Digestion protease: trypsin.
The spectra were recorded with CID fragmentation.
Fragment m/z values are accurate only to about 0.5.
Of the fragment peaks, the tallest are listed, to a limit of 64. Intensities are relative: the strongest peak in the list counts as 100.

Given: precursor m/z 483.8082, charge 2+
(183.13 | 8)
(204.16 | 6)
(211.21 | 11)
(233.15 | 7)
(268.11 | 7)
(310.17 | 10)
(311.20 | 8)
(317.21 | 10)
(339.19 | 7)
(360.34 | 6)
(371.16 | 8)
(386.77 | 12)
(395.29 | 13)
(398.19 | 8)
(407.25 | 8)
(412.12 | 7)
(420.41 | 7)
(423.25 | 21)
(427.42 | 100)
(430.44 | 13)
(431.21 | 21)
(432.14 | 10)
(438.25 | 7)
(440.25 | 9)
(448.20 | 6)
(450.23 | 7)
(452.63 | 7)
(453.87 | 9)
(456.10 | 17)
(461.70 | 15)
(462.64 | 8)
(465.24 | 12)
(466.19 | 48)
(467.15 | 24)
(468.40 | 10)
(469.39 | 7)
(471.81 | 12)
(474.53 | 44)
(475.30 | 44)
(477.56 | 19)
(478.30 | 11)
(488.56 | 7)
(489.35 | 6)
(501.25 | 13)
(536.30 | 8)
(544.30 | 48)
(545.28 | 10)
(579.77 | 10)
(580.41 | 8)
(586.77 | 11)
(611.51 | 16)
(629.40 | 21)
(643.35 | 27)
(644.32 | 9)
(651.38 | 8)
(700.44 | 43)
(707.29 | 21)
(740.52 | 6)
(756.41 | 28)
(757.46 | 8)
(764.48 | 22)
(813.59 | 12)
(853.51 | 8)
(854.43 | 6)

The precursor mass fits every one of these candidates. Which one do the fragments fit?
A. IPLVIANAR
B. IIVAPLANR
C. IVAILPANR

IPLVIANAR, labeled A.

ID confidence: confident, 99%
Annotation: 427.42 [y8 2+], 544.30 [y5], 474.53 [p-H2O 2+], 756.41 [y7], 643.35 [y6], 764.48 [a8], 431.21 [y4], 423.25 [b4], 395.29 [a4], 211.21 [b2], 545.28 [y5 M+1], 644.32 [y6 M+1], 757.46 [y7 M+1], 536.30 [b5], 853.51 [y8], 183.13 [a2]